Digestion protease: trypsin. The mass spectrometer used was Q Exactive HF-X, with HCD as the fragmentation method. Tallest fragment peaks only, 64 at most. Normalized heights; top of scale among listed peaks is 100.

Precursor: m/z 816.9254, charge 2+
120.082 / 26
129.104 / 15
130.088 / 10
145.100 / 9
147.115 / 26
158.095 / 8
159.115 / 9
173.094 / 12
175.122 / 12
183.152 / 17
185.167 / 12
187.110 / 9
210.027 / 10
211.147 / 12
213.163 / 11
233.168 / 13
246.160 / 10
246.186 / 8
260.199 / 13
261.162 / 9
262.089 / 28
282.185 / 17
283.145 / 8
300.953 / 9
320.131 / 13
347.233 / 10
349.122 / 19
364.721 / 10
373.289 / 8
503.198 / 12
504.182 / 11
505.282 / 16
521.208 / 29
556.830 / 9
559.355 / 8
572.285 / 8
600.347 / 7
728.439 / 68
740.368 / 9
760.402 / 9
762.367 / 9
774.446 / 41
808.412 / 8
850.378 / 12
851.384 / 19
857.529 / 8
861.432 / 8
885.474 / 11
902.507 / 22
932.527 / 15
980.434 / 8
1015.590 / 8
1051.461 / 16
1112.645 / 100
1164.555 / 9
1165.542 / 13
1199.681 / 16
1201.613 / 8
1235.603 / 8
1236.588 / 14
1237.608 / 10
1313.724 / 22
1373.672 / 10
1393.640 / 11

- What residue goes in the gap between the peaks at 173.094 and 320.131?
  The gap comes to 147.037. The residue that fits is methionine (M) with oxidation, residue mass 147.035.

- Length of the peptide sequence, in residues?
  The peptide has 16 residues.

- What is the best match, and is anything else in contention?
  TAM(+15.99)NSPIQGSAADIIK
Match confidence: confident

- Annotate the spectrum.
  y1 147.115
y2 260.199
y3 373.289
y5 559.355
y8 774.446
y9 902.507
y10 1015.590
y11 1112.645
y11 2+ 556.830
y12 1199.681
y12 2+ 600.347
y13 1313.724
b2 173.094
b3 320.131
b5 521.208
y1-H2O 129.104
y1-NH3 130.088
y9-NH3 885.474
b5-H2O 503.198
b5-NH3 504.182
a2 145.100
precursor-NH3 2+ 808.412
M(+15.99)NS internal 349.122

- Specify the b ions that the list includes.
  b2, b3 and b5.